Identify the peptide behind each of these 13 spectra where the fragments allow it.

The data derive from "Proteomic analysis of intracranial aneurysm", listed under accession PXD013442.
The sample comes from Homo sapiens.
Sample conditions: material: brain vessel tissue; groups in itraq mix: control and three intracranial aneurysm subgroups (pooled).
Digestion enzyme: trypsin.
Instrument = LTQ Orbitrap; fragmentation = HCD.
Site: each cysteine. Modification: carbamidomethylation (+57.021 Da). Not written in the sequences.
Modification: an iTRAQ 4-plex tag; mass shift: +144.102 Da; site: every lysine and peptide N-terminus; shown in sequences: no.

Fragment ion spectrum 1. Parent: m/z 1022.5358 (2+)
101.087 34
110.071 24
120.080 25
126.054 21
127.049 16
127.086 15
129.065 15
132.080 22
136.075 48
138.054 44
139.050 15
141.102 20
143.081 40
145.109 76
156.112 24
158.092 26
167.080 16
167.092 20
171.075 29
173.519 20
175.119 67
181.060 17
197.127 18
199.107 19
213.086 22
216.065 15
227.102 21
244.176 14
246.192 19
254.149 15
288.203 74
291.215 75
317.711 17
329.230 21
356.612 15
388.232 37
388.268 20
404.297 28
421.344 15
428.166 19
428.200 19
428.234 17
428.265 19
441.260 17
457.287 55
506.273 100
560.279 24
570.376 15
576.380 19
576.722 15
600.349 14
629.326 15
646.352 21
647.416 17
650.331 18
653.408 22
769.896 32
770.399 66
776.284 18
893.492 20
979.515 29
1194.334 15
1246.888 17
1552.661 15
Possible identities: unknown
Precursor neutral mass: 2043.057 Da

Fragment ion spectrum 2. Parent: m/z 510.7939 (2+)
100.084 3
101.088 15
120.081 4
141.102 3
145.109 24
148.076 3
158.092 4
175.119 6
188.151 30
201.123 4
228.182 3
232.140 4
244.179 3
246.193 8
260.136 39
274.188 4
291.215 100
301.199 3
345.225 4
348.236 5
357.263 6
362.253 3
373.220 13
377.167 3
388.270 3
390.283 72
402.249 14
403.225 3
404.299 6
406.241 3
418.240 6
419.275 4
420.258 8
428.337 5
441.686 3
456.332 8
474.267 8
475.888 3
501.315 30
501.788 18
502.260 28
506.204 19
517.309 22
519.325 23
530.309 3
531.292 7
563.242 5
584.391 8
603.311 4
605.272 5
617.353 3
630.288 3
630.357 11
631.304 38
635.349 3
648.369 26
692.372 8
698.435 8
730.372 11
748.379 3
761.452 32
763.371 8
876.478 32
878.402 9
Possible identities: no confident match
Precursor neutral mass: 1019.573 Da

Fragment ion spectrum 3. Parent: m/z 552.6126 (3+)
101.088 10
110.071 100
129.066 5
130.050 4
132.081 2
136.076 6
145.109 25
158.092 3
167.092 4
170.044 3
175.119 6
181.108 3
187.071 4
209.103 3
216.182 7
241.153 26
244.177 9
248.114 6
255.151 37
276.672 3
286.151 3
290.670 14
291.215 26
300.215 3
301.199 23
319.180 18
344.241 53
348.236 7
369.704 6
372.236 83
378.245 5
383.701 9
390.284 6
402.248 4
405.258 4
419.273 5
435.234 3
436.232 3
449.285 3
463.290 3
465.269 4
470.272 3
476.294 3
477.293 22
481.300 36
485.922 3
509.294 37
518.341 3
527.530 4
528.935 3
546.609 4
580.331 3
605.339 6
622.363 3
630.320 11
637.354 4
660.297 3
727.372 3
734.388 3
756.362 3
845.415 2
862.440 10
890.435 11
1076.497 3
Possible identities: no peptide assigned
Precursor neutral mass: 1654.816 Da

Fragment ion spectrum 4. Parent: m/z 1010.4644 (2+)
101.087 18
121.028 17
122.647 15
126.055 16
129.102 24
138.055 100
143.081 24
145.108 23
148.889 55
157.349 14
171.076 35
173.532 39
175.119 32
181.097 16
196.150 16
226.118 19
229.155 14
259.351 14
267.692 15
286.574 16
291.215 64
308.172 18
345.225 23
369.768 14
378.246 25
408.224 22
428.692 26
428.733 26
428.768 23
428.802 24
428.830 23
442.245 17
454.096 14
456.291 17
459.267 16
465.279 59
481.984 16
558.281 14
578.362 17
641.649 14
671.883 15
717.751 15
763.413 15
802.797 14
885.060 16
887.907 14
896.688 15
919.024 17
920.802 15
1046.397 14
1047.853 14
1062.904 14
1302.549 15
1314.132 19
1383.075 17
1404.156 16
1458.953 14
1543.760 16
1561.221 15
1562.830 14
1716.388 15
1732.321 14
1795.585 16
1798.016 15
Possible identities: unassigned
Precursor neutral mass: 2018.914 Da

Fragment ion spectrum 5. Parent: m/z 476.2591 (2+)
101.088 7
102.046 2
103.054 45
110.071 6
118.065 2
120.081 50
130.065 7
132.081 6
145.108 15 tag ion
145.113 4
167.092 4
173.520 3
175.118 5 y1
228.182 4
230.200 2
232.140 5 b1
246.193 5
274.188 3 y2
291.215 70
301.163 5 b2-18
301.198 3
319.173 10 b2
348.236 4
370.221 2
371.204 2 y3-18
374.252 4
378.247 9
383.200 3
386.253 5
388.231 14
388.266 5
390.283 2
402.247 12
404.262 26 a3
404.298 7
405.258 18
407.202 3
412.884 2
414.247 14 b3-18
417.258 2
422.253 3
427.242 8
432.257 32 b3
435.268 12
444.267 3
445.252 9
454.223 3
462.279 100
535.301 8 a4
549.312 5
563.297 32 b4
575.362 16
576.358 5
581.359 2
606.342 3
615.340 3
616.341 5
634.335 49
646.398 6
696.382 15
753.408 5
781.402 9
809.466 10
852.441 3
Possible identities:
1) SSIMDVR [moderate]
Precursor neutral mass: 950.504 Da

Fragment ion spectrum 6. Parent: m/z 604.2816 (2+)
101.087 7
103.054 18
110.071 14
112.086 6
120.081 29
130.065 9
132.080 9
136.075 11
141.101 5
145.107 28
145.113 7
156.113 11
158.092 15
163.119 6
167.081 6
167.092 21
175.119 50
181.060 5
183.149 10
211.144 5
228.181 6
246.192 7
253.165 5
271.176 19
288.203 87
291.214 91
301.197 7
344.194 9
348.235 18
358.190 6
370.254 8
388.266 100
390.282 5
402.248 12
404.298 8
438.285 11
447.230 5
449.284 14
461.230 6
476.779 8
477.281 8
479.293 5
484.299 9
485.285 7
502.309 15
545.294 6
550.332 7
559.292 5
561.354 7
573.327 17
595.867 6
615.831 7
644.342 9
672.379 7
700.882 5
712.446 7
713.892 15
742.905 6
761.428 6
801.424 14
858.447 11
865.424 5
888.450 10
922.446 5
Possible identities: no peptide assigned
Precursor neutral mass: 1206.549 Da

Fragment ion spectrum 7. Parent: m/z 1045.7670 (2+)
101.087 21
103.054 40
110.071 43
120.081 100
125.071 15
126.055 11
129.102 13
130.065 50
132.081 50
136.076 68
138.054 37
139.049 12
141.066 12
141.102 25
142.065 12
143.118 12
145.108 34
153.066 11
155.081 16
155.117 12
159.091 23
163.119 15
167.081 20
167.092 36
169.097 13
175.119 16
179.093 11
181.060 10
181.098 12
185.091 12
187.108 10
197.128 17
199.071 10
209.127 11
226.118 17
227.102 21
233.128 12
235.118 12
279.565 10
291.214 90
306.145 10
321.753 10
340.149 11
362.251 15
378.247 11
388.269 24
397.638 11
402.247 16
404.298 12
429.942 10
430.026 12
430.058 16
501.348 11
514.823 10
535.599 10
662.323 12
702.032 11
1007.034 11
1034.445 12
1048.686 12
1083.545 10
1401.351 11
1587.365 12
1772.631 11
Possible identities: unassigned
Precursor neutral mass: 2089.519 Da

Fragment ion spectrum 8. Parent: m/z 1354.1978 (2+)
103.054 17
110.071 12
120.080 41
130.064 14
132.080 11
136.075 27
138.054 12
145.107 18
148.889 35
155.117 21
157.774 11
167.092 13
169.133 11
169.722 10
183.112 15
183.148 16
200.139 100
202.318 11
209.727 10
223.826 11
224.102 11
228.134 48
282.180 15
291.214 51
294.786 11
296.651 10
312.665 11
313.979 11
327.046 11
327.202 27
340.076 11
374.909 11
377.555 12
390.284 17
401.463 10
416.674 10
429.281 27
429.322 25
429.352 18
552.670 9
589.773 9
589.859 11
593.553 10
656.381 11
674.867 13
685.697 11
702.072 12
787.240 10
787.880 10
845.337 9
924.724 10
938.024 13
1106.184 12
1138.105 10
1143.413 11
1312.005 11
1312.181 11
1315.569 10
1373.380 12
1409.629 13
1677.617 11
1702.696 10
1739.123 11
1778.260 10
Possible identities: no peptide assigned
Precursor neutral mass: 2706.381 Da

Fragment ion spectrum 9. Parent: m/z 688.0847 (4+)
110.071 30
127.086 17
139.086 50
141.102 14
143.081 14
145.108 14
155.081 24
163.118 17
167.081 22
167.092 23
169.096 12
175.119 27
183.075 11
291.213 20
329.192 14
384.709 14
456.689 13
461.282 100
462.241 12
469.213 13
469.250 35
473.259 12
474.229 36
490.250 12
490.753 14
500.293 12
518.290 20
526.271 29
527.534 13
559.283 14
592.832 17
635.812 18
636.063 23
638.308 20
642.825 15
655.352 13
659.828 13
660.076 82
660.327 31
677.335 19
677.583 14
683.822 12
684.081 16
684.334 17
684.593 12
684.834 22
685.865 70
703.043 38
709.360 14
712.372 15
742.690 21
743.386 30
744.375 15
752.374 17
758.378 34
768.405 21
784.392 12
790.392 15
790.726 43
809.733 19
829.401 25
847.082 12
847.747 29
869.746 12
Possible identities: unassigned
Precursor neutral mass: 2748.310 Da

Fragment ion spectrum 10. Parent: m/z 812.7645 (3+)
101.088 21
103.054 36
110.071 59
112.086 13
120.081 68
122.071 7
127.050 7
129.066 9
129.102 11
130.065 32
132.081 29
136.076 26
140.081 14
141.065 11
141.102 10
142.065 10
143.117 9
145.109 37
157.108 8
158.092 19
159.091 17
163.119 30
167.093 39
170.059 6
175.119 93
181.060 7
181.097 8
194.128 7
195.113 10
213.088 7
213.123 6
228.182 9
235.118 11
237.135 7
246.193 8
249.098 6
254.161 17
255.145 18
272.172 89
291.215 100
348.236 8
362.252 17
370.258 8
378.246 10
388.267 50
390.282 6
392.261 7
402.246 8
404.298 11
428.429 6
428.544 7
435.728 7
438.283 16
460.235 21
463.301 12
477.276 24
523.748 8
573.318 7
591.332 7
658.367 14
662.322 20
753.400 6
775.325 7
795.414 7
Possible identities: not identified
Precursor neutral mass: 2435.272 Da

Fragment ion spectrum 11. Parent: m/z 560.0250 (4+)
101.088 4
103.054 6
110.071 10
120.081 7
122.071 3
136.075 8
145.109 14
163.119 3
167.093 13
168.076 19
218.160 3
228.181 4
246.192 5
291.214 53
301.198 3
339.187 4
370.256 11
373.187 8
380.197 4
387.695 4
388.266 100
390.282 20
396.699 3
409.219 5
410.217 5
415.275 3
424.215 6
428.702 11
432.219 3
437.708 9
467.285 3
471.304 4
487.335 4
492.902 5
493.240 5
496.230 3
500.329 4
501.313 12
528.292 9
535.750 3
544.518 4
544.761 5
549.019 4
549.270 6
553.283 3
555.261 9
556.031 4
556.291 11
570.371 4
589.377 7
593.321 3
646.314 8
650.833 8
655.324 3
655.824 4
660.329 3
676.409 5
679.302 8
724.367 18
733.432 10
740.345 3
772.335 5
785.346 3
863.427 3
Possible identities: unassigned
Precursor neutral mass: 2236.071 Da

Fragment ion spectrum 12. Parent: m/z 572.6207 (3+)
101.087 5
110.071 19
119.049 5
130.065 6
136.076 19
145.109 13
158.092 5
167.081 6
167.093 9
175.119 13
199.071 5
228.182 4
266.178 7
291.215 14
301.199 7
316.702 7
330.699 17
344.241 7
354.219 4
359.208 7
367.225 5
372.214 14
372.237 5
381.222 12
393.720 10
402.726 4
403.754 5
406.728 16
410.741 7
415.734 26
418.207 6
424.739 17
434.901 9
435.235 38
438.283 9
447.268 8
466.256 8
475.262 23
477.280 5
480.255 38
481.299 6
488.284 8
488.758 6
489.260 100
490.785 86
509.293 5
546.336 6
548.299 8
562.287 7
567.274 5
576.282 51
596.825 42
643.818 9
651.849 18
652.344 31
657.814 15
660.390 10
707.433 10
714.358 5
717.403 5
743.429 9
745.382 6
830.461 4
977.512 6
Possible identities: unknown
Precursor neutral mass: 1714.840 Da

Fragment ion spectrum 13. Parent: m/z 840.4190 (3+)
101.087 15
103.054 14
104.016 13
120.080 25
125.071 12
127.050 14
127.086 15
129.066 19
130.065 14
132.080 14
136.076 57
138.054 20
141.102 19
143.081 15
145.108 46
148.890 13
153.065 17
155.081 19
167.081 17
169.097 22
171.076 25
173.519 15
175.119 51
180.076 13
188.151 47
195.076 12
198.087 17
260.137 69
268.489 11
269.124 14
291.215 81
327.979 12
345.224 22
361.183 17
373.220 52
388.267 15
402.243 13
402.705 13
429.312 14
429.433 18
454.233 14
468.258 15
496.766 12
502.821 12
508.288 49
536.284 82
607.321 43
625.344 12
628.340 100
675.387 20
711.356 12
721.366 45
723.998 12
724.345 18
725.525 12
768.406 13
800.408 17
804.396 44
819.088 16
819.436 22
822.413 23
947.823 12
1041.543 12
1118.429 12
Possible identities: no peptide assigned
Precursor neutral mass: 2518.235 Da